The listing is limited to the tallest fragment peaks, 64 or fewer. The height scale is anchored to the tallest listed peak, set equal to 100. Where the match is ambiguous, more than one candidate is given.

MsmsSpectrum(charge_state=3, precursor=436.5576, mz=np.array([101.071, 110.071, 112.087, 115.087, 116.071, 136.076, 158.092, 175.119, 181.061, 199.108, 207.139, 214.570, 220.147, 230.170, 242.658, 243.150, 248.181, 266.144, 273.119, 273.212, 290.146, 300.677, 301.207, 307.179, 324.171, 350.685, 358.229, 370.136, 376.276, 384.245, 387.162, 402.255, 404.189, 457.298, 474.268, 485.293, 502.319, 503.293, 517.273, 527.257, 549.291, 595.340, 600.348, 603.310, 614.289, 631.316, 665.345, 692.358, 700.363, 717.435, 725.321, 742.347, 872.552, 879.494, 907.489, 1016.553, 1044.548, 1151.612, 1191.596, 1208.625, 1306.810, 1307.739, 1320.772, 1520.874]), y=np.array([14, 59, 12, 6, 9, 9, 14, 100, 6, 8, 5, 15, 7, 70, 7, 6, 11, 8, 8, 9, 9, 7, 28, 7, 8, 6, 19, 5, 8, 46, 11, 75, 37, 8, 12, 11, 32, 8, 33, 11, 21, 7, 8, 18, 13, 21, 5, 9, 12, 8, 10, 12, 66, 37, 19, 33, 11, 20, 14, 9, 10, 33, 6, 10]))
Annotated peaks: 175.119 is y1; 290.146 is y2; 404.189 is y3; 517.273 is y4; 631.316 is y5; 301.207 is b1; 402.255 is b2; 549.291 is b3; 158.092 is y1-NH3; 273.119 is y2-NH3; 387.162 is y3-NH3; 614.289 is y5-NH3; 742.347 is y6-NH3; 384.245 is b2-H2O; 485.293 is b3-CH4SO; 273.212 is a1; 101.071 is imm(Q); 112.087 is imm(R-NH3); 230.170 is intact tag
Candidates, best first:
1. (+229.16)-ATM(+15.99)QNLNDR, probability 99%
Modifications: a TMT 6/10/11-plex tag on the N-terminus and oxidation on M3 | Formula: C49[13C]4H91N16[15N]O19S | Monoisotopic mass: 1306.6502 Da | Error: +0.6 ppm | Matched intensity: 46% | Backbone bonds with an ion: 8 of 8 | Order taken from the database: none

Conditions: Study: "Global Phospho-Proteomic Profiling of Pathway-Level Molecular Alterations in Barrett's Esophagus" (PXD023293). Source organism: Homo sapiens. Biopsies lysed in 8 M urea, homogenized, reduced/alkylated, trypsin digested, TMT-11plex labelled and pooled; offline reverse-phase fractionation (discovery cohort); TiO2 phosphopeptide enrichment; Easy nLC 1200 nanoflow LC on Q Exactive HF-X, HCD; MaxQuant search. Recorded for this sample: material: esophageal biopsy; multiplexed: Barrett's esophagus, paired adjacent normal and non-Barrett's control biopsies. The peptides result from digestion with trypsin. The instrument used was Q Exactive HF-X. These are deconvoluted peaks, so an ion of higher charge, the precursor included, can appear at its 1+ m/z.